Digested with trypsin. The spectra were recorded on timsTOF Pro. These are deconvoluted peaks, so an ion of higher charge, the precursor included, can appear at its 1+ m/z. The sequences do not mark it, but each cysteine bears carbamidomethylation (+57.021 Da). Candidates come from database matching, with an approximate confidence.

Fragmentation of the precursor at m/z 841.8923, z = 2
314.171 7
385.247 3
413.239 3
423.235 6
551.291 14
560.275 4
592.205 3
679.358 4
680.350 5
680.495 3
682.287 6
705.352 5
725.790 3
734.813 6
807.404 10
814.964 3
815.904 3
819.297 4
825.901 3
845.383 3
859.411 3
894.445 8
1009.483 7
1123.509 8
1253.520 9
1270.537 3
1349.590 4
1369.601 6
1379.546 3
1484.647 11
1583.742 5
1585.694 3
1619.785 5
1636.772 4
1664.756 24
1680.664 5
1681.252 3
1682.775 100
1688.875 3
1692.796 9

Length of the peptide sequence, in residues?
Residues: 14.

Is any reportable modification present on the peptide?
Reportable modification: yes; oxidation on M5.

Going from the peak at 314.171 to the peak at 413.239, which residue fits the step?
The residue matching the gap of 99.068 is valine (V), residue mass 99.068.

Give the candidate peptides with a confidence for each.
VVDVM(ox)DNSQQQTFR
Confidence: 0.99
Next best: none

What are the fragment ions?
  423.235 y3
  551.291 y4
  679.358 y5
  807.404 y6
  894.445 y7
  1123.509 y9
  1270.537 y10
  1369.601 y11
  1484.647 y12
  314.171 b3
  413.239 b4
  560.275 b5
  1253.520 y10-NH3
  385.247 a4
  1682.775 prec

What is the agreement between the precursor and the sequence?
Since the calculated m/z is 841.8938, the error works out to -1.7 ppm.

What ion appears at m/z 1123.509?
The ion y9 gives the peak at m/z 1123.509; it corresponds to the last 9 residues (DNSQQQTFR), charge 1+.